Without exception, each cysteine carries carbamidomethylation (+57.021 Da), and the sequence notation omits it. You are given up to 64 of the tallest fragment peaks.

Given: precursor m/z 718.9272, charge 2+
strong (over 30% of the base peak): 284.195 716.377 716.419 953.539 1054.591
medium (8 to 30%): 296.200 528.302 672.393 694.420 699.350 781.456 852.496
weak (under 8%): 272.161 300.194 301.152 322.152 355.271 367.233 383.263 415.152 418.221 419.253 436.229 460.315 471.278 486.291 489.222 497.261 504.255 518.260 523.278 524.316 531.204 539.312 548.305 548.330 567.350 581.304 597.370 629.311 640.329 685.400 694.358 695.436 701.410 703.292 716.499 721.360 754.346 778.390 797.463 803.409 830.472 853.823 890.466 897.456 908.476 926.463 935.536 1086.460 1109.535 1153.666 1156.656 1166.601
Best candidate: GLLVTTASPHSLLK
Estimated probability: 0.99
Molecular formula: C65H113N17O19; Monoisotopic mass: 1435.8399 Da; Precursor mass error: -0.0 ppm; Explained intensity: 38%; Backbone bonds with an ion: 8 of 13; Observed mass: 1435.840 Da; Residues the ladder does not order: G1-L3, S11-K14
Peak annotations: y10 = 1054.591, b3 = 284.195, y9 = 953.539, y8 = 852.496, y6 = 694.420, y7 = 781.456, b4 = 383.263, y11 = 1153.666, y9-18 = 935.536, b6-18 = 567.350, y3-18 = 355.271, y4 = 460.315, y5 = 597.370, internal-SPH = 322.152

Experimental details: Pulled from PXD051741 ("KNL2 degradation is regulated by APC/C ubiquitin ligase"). The biological source of the sample is Arabidopsis thaliana. Recorded for this sample: extract: IgG bead affinity purification, in-gel tryptic digest. Digestion: trypsin. What were the spectra measured on? maXis.